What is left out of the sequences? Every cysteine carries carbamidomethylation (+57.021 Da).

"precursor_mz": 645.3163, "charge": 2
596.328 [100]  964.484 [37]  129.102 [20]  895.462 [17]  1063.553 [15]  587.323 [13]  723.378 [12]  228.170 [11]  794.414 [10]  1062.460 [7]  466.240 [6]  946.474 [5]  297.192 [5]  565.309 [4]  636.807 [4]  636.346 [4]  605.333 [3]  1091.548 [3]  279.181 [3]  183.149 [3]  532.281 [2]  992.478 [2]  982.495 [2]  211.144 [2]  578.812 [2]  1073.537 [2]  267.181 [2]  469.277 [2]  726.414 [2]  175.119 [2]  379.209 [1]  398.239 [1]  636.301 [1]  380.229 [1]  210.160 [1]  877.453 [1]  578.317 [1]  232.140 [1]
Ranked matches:
  KVS[Phospho]TASAVSFGR [95%]
Error: +0.3 ppm | Measured neutral mass: 1288.618 Da | Order taken from the database: K1-V2
Peak labels: 175.119 y1; 232.140 y2; 379.209 y3; 466.240 y4; 565.309 y5; 636.346 y6; 723.378 y7; 794.414 y8; 895.462 y9; 1062.460 y10; 228.170 b2; 877.453 y9-H2O; 964.484 y10-H3PO4; 1063.553 y11-H3PO4; 532.281 y11-H3PO4++; 210.160 b2-H2O; 211.144 b2-NH3; 297.192 b3-H3PO4; 398.239 b4-H3PO4; 469.277 b5-H3PO4; 726.414 b8-H3PO4; 596.328 parent-H3PO4++; 636.807 parent-NH3++

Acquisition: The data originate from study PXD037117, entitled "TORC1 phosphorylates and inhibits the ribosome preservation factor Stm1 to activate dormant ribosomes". The study covers Saccharomyces cerevisiae and Homo sapiens. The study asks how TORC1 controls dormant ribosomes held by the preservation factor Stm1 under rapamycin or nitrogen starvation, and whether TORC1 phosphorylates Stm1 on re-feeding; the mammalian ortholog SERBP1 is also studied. The peptides were measured on Orbitrap Fusion Lumos.